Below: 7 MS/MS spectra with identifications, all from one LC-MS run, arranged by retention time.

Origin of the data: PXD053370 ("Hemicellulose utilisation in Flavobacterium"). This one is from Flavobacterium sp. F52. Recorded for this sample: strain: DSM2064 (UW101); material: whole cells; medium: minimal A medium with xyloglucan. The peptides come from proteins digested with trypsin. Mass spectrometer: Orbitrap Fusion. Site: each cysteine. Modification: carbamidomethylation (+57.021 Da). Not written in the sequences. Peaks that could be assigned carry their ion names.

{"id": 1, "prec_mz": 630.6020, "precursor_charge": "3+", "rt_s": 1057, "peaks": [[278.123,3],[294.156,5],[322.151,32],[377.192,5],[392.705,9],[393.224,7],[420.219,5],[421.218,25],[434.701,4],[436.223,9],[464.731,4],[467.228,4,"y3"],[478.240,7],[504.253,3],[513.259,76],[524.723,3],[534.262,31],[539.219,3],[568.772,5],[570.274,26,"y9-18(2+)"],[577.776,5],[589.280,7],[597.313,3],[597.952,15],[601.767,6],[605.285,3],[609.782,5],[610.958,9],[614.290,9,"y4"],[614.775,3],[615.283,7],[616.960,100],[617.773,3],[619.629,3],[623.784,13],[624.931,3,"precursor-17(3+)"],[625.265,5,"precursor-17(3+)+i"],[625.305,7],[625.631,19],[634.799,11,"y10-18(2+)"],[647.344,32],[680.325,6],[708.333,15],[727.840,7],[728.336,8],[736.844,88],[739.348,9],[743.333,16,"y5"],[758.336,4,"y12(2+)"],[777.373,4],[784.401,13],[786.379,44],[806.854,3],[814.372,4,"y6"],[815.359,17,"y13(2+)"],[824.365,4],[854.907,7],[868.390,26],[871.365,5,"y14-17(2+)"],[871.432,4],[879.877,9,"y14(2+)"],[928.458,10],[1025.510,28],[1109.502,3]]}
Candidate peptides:
#1 MENDNEKNTAEFYER | 90%
Calculated monoisotopic mass: 1888.7898 Da; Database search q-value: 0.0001; Neutral mass: 1888.784 Da

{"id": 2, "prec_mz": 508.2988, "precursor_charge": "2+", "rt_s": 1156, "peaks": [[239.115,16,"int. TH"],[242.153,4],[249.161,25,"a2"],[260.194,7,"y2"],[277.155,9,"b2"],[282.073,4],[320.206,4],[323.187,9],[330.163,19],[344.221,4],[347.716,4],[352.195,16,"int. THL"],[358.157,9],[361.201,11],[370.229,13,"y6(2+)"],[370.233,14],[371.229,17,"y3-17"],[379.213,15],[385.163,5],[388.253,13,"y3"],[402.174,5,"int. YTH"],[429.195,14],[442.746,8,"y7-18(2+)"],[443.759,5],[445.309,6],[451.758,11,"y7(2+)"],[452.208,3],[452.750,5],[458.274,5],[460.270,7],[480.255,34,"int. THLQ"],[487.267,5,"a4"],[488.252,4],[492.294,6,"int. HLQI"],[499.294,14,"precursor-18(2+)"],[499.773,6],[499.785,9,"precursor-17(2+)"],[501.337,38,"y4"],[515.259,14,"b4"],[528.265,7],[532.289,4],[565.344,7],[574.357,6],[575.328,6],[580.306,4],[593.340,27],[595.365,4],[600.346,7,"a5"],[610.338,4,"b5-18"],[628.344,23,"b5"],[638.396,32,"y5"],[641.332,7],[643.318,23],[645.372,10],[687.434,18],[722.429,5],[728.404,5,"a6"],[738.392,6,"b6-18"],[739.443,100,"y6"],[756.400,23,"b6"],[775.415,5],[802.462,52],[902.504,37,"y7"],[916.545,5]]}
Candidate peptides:
#1 LYTHLQIK | 99%
Calculated monoisotopic mass: 1014.5862 Da; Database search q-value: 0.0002; Neutral mass: 1014.583 Da
Probably mixed in: TLDLEAVKK (2+, m/z 508.80): 330.163 is b3 | 445.309 is y4 | 574.357 is y5 | 687.434 is y6 | 802.462 is y7

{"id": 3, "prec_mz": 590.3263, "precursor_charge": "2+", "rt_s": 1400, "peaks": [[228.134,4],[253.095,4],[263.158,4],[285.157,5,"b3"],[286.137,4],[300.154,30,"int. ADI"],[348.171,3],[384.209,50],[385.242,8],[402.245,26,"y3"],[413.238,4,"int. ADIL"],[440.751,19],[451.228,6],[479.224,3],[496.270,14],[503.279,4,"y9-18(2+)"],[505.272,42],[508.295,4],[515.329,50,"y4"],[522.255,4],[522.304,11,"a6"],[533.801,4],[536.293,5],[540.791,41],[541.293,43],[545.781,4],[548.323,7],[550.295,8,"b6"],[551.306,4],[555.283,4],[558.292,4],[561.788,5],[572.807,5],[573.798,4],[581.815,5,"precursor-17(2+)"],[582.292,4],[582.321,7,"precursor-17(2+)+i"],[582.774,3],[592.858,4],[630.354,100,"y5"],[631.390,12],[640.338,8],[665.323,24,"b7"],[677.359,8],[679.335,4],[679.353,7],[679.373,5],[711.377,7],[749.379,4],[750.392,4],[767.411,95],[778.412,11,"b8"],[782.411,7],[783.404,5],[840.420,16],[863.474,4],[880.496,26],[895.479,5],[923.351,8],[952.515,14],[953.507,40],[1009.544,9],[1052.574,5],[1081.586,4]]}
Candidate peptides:
#1 GVQPPADILNR | 90%
Calculated monoisotopic mass: 1178.6408 Da; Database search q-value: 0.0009; Neutral mass: 1178.638 Da

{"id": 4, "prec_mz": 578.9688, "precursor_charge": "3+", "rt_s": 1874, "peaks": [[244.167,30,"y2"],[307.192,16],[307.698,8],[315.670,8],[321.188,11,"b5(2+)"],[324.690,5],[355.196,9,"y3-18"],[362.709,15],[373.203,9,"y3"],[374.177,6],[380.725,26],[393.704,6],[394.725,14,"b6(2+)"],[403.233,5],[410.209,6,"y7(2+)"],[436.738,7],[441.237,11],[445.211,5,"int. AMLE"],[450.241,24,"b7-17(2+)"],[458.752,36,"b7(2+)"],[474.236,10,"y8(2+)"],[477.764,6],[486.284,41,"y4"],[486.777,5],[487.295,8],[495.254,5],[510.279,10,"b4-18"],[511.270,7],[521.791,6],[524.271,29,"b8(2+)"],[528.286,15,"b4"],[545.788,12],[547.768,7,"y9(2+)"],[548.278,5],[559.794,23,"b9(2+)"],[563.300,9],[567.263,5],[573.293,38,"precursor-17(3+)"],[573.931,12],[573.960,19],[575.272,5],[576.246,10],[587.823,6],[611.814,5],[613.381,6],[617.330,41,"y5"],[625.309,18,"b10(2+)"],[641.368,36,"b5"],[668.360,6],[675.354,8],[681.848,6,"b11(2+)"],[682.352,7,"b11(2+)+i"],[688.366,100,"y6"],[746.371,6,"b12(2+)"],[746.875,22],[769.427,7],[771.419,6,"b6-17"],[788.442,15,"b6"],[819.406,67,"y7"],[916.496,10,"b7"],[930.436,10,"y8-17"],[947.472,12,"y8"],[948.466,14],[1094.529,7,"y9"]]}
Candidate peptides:
#1 KRNEIFQMAMLEPK | 99%
Calculated monoisotopic mass: 1733.8957 Da; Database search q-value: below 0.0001; Neutral mass: 1733.885 Da

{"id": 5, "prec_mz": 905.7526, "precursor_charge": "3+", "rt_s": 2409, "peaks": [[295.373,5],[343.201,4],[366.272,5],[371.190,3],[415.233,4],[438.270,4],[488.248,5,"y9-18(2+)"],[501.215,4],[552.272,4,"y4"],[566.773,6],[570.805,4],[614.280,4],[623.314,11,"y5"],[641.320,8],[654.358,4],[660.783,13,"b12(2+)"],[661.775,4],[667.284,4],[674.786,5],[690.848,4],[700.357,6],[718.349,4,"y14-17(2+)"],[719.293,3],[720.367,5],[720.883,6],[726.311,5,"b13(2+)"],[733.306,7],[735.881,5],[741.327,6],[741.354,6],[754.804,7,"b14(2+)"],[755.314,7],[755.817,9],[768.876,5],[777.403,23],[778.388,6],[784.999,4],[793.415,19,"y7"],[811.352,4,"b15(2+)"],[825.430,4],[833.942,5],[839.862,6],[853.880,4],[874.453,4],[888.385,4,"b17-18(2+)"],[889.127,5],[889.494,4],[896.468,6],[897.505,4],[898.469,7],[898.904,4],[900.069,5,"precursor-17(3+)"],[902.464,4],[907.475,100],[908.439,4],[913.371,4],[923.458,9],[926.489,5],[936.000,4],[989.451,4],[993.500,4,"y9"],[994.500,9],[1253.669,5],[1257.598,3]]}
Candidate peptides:
#1 VAAAGHEDYYWGMGLTAEAVANQYK | 90%
Calculated monoisotopic mass: 2714.2435 Da; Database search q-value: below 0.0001; Neutral mass: 2714.236 Da

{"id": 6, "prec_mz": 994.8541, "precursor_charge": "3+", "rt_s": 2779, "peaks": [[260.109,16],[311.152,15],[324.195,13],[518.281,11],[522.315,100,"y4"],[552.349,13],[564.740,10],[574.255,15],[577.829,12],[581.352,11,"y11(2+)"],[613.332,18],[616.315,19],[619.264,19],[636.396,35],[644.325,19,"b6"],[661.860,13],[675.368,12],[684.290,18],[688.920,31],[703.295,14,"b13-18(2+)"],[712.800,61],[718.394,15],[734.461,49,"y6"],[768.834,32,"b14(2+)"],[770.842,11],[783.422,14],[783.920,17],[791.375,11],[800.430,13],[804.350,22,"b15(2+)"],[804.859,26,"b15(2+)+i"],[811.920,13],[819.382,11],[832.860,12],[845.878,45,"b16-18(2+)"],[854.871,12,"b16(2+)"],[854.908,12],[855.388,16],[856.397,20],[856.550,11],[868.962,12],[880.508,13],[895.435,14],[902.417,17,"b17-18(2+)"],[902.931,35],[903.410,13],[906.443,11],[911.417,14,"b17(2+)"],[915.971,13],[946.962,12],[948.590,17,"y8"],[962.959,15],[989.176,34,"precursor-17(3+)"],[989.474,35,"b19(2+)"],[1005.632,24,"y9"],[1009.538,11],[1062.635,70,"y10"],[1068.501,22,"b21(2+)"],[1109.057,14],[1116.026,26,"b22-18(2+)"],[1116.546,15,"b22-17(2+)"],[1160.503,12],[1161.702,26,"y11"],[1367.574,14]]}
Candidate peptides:
#1 EGISKEEMMEAMGIATLVGGTIVIPHLR | 90%
Calculated monoisotopic mass: 2981.5388 Da; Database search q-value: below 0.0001; Neutral mass: 2981.540 Da

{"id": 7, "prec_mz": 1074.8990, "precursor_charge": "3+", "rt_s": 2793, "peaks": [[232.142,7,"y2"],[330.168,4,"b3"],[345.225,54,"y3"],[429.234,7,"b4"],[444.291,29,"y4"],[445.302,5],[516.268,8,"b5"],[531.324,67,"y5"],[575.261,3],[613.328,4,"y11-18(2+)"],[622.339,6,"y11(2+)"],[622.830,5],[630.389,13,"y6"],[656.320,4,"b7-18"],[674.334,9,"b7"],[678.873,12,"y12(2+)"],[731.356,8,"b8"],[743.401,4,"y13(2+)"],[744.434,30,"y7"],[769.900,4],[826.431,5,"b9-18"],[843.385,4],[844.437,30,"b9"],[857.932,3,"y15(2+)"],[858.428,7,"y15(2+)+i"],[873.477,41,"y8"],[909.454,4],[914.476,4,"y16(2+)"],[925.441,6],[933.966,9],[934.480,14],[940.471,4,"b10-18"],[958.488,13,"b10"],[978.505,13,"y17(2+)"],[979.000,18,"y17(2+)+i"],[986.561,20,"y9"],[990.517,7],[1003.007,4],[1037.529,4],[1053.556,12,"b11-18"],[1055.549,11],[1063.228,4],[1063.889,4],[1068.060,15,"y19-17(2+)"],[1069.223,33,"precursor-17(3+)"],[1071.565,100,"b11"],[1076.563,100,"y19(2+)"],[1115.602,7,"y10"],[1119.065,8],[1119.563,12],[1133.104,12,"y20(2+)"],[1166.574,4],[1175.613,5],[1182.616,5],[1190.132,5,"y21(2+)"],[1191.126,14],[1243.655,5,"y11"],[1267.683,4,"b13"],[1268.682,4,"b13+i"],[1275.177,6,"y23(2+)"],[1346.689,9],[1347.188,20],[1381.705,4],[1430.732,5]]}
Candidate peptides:
#1 SIEVSGTGINIPVQLDNELQELENVSVLGR | 99%
Calculated monoisotopic mass: 3221.6780 Da; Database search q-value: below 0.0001; Neutral mass: 3221.675 Da